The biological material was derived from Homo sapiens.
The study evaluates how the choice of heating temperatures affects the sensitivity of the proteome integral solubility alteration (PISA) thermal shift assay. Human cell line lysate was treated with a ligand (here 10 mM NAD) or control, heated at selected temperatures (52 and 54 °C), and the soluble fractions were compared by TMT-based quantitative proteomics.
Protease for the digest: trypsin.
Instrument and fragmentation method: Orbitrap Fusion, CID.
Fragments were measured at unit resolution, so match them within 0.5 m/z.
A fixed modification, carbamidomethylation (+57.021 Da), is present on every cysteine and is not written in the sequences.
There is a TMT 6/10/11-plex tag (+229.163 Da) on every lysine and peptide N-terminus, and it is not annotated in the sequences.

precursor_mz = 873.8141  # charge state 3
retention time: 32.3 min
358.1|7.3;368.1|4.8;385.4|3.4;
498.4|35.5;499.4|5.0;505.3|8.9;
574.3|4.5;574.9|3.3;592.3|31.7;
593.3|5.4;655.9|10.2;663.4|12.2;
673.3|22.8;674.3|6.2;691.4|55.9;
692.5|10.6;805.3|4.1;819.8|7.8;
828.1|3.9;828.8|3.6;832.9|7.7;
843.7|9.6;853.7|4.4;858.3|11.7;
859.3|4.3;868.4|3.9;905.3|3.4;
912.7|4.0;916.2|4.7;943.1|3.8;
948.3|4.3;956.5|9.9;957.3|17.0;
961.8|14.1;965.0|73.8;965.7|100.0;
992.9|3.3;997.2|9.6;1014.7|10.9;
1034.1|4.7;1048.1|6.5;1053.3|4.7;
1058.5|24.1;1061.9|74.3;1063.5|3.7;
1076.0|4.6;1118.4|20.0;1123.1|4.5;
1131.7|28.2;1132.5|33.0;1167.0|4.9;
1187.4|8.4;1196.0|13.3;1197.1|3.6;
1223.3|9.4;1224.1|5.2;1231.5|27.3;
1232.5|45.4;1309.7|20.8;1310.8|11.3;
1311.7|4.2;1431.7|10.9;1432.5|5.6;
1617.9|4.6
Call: QFSVPPAPTRPSCPAVAEIPLR 99%
PTMs: only the fixed ones | Theoretical neutral mass: 2618.4206 Da | Explained intensity: 60% | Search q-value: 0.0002 | Species: Homo sapiens | Order taken from the database: P5-R10, P11-C13, P14-V16, P20-L21
Peak annotations: {"y9": 965.7, "b18^2": 1061.9, "y18^2": 965.0, "b4": 691.4, "y4": 498.4, "b3": 592.3, "y21^2": 1131.7, "y20^2": 1058.5, "y12": 1309.7, "b19^2": 1118.4, "b16^2": 961.8, "a4": 663.4, "y19^2": 1014.7, "b4+i": 692.5, "b17^2": 997.2, "b21^2": 1223.3, "b2": 505.3, "b3+i": 593.3, "y4+i": 499.4, "b3-H2O": 574.3, "b13^2": 828.1, "y3": 385.4}